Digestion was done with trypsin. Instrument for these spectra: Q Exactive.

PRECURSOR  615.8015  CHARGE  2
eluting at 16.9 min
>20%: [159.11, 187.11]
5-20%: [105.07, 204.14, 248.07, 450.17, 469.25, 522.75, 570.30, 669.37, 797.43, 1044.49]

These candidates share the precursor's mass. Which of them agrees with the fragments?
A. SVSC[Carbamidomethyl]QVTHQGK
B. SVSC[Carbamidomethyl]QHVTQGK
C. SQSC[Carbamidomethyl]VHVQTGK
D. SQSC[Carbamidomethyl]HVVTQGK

Answer A: SVSC[Carbamidomethyl]QVTHQGK. The counts of b and y ions that match are 8 for A, 6 for B, 2 for C and 1 for D.

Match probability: 99%
Fragment annotation: 204.14 is y2; 469.25 is y4; 570.30 is y5; 669.37 is y6; 797.43 is y7; 1044.49 is y9; 522.75 is y9++; 187.11 is b2; 159.11 is a2; 248.07 is int. SC[Carbamidomethyl]